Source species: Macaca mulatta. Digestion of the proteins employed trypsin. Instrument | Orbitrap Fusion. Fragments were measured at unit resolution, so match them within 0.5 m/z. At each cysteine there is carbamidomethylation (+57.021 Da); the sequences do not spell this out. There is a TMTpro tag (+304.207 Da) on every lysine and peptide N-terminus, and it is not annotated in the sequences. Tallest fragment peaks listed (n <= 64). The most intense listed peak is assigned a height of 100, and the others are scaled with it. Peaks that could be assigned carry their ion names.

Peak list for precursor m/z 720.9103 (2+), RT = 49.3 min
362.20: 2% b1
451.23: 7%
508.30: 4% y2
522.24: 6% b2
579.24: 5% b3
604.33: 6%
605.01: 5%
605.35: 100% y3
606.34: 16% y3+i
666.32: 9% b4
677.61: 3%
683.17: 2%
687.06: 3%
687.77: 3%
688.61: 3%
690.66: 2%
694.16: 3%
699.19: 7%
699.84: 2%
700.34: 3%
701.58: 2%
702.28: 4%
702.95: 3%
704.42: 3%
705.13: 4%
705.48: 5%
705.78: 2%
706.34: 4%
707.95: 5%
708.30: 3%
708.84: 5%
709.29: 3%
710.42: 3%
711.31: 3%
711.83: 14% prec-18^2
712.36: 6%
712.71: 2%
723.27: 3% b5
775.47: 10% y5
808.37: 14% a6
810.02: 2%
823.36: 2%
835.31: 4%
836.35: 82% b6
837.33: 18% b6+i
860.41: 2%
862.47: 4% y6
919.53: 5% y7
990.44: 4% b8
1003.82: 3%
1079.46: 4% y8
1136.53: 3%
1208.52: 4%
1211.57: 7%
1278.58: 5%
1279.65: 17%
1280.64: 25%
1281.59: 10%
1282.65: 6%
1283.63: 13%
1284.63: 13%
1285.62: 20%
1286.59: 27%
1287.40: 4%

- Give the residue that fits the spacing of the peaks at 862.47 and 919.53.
  A gap of 57.06 fits glycine (G), residue mass 57.02.

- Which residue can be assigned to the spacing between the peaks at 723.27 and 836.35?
  The difference is 113.08, which corresponds to leucine or isoleucine (L/I), residue mass 113.08.

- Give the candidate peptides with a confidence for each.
  1. GCGSGLPGK, probability 99%

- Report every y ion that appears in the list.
  y2, y3, y5, y6, y7 and y8.